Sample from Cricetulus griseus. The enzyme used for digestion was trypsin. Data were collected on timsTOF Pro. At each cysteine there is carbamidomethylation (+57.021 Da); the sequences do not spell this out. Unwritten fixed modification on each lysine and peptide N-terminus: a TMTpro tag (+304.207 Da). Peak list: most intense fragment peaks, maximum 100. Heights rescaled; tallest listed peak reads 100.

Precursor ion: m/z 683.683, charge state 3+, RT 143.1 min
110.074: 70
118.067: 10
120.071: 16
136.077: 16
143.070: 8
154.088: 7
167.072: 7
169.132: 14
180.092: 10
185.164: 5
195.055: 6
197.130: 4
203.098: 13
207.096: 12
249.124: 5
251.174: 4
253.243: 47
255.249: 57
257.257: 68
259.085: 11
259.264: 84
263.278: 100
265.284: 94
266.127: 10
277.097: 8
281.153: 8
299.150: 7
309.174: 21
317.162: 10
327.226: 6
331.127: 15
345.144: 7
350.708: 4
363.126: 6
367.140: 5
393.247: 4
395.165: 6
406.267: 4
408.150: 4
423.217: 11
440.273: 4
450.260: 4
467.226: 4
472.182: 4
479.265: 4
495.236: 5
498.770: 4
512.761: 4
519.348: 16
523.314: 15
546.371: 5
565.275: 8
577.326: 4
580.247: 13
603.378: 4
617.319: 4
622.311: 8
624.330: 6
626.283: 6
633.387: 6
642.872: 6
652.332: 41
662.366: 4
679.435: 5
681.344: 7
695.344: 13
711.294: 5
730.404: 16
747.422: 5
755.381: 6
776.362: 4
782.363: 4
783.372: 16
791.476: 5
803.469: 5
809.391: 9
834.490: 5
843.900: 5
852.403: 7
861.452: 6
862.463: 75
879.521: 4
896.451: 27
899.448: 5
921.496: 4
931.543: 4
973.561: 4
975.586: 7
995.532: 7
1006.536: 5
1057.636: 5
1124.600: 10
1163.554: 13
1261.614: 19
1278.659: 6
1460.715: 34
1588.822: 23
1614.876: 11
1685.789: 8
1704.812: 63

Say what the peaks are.
* 110.074 = immonium H
* 622.311 = b8-H2O++
* 624.330 = a3
* 652.332 = b3
* 695.344 = b9++
* 783.372 = b4
* 843.900 = b12-NH3++
* 852.403 = b12++
* 896.451 = b5
* 995.532 = b6
* 1261.614 = b8
* 1460.715 = b10
* 1685.789 = b12-H2O

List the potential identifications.
SMEMLVEHQAQDILT
Confidence in the match: 0.98

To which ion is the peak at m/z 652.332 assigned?
Assignment for m/z 652.332: b3, i.e. the first 3 residues (SME), charge 1+.